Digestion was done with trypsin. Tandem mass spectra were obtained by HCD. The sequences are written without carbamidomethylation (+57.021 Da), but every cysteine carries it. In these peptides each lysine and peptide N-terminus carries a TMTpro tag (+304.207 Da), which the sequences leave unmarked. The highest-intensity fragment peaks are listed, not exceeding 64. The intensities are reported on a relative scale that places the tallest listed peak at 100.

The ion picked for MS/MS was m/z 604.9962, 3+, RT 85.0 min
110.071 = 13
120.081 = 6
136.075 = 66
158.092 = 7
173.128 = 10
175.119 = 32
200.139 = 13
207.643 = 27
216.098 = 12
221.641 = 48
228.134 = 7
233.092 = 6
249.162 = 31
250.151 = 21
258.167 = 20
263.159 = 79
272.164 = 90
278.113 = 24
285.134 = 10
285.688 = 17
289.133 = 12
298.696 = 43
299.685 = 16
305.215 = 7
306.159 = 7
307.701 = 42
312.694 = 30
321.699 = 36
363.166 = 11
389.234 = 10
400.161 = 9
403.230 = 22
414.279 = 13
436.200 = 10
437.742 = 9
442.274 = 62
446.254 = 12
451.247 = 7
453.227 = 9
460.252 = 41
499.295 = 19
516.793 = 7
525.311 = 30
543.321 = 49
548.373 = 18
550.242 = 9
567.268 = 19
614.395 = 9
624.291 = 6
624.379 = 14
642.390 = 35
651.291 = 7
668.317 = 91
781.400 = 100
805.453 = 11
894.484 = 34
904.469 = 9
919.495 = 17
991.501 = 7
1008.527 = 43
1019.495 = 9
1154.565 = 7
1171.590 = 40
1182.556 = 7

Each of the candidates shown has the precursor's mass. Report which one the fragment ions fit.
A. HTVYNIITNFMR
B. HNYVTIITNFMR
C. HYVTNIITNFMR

A (HTVYNIITNFMR).

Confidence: 0.99
Identified fragments: 110.071 H immonium, 120.081 F immonium, 136.075 Y immonium, 158.092 y1-NH3, 175.119 y1, 200.139 int(NI-CO), 216.098 int(TN), 221.641 b1++, 228.134 int(NI), 263.159 b2-H2O++, 272.164 b2++, 278.113 int(YN), 289.133 y2-NH3, 305.215 tag ion, 306.159 y2, 312.694 b3-H2O++, 321.699 b3++, 363.166 int(TNF), 403.230 b4++, 414.279 a1, 436.200 y3-NH3, 442.274 b1, 451.247 b5-H2O++, 453.227 y3, 460.252 b5++, 516.793 b6++, 525.311 b2-H2O, 543.321 b2, 550.242 y4-NH3, 567.268 y4, 614.395 a3, 624.379 b3-H2O, 642.390 b3, 651.291 y5-NH3, 668.317 y5, 781.400 y6, 805.453 b4, 894.484 y7, 919.495 b5, 991.501 y8-NH3, 1008.527 y8, 1154.565 y9-NH3, 1171.590 y9